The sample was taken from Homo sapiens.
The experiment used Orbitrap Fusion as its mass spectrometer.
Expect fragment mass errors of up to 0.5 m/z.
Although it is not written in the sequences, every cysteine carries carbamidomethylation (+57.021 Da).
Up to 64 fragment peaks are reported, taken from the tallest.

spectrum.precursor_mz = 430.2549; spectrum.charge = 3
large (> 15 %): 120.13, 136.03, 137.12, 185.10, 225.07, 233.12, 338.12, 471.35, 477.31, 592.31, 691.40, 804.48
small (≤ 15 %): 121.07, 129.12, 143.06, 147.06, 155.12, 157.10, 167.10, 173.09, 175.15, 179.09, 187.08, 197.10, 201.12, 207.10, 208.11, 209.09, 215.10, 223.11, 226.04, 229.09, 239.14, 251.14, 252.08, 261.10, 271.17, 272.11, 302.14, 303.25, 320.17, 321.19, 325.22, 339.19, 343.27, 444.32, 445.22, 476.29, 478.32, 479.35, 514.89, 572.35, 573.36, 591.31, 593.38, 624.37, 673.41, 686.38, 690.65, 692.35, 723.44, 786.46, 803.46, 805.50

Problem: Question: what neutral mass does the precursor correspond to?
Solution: Result 1287.743 Da; calc: (m/z − 1.00728) × 3.

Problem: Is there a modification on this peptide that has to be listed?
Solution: Yes, it is modified: a heavy SILAC label on K10 and a heavy SILAC label on R11.

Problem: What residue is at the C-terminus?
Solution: The residue is arginine (R).

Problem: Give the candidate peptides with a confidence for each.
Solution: FLSHLVDGVK[Label:13C(6)15N(2)]R[Label:13C(6)15N(4)], probability 99%

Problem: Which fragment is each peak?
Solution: 185.10 = y1 | 321.19 = y2 | 477.31 = y4 | 592.31 = y5 | 691.40 = y6 | 804.48 = y7 | 471.35 = y8^2 | 514.89 = y9^2 | 261.10 = b2 | 167.10 = y1-H2O | 673.41 = y6-H2O | 233.12 = a2 | 320.17 = a3 | 120.13 = immonium F | 478.32 = y4 13C | 593.38 = y5 13C | 692.35 = y6 13C | 805.50 = y7 13C